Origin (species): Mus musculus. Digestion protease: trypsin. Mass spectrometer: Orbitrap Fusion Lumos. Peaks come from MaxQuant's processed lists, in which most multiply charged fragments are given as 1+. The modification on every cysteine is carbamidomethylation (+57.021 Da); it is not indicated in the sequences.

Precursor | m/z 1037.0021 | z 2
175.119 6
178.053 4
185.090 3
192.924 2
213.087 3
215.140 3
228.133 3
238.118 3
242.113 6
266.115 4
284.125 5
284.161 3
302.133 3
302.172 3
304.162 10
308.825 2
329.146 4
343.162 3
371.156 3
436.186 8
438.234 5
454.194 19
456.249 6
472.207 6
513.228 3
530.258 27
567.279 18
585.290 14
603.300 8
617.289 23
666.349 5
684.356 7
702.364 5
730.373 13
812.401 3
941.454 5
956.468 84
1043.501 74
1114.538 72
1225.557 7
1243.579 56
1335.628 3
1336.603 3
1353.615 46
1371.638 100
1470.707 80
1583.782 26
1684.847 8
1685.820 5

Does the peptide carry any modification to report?
No, nothing to report.

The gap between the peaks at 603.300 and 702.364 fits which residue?
Taking the difference yields 99.064, in agreement with valine (V), residue mass 99.068.

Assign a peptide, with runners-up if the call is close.
ETASTLVQEASPELSPEER
Certainty: 99%
Next best: none found

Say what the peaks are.
| m/z | ion |
|---|---|
| 1371.638 | y12 |
| 956.468 | y8 |
| 1470.707 | y13 |
| 1043.501 | y9 |
| 1114.538 | y10 |
| 1243.579 | y11 |
| 1353.615 | y12-18 |
| 530.258 | y4 |
| 1583.782 | y14 |
| 617.289 | y5 |
| 585.290 | b6-18 |
| 730.373 | y6 |
| 304.162 | y2 |
| 1684.847 | y15 |
| 603.300 | b6 |
| 684.356 | b7-18 |
| 175.119 | y1 |
| 472.207 | b5-18 |
| 284.125 | b3-18 |
| 702.364 | b7 |
| 941.454 | b9-18 |
| 329.146 | int QEA |
| 213.087 | b2-18 |
| 284.161 | int STL-18 |
| 215.140 | int TL |
| 228.133 | int VQ |
| 513.228 | y4-17 |
| 371.156 | b4-18 |
| 302.172 | int STL |
| 302.133 | b3 |
| 185.090 | int SP |

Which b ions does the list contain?
b3, b6 and b7.

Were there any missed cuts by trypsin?
No, none.

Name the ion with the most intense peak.
The peak at m/z 1371.638 is y12: the last 12 residues (QEASPELSPEER), charge 1+.